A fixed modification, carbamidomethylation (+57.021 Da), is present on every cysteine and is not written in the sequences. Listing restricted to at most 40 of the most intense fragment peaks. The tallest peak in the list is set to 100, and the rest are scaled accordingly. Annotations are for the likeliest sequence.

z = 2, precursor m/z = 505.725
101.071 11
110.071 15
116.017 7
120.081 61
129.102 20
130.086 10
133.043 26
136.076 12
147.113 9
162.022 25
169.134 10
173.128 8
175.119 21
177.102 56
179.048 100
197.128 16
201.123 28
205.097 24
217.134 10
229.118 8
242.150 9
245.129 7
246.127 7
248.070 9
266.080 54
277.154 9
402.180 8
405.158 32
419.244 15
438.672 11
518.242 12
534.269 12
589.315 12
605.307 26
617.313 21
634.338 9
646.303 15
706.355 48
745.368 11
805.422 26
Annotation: {"179.048": "y1", "266.080": "y2", "197.128": "b2", "617.313": "b5", "745.368": "b6", "248.070": "y2-H2O", "169.134": "a2", "589.315": "a5", "402.180": "internal CLQ", "405.158": "internal PFC", "518.242": "internal PFCL", "646.303": "internal PFCLQ", "101.071": "Imm-Q", "120.081": "Imm-F", "133.043": "Imm-C(cam)"}
Ranked matches:
- VPFCLQSC: 98%
Molecular formula: C43H67N11O13S2
Monoisotopic mass: 1009.4361 Da
From protein: Glutaminase kidney isoform, mitochondrial (GLS, O94925)
Organism: Homo sapiens
Neutral mass: 1009.435 Da

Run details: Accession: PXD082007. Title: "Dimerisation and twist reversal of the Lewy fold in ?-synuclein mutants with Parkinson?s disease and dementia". The analysed material came from Homo sapiens. Recorded for this sample: material: brain; extract: sarkosyl-insoluble fraction; clinical group: Parkinson's disease; method: label-free LC-MS/MS, Q Exactive Plus. Enzyme: trypsin. Acquired with HCD fragmentation.